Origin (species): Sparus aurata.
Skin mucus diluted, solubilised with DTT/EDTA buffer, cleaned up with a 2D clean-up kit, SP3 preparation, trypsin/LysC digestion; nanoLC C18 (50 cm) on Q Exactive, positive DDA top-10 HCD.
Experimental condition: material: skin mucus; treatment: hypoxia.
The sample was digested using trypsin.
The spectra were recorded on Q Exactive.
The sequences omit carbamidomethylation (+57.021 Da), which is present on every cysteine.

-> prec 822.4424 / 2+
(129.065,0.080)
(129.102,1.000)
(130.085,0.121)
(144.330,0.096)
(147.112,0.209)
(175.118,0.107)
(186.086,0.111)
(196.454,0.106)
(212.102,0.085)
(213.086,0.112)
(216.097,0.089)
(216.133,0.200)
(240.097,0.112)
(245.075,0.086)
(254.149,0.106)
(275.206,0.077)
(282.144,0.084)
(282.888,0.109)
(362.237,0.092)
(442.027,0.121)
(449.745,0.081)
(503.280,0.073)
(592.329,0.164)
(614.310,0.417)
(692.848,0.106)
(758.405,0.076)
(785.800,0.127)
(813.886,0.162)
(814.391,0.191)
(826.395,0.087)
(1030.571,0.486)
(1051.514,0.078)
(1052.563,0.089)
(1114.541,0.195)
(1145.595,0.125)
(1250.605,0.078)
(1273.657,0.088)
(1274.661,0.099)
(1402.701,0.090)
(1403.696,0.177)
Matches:
* KIEQDPDLITESKK [secure]
Modifications: none
Chemical formula: C71H122N18O26
Precursor error: -4.6 ppm
Share of listed intensity explained: 55%
Bonds covered: 10 of 13
Protein: Envoplakin a (evpla, A0A671YGU6)
Residues: 1114-1127
Taxon: Sparus aurata
Precursor neutral mass: 1642.870 Da
Order taken from the database: P6-D7, T10-E11
Peak assignments: y1-H2O = 129.102 | y9 = 1030.571 | b5 = 614.310 | y1 = 147.112 | y5 = 592.329 | y10 = 1145.595 | y1-NH3 = 130.085 | y12-H2O²⁺ = 692.848 | y11 13C = 1274.661 | y3 = 362.237 | y12 = 1402.701 | b9 = 1052.563 | y11 = 1273.657 | b7 = 826.395 | y2 = 275.206 | y13²⁺ = 758.405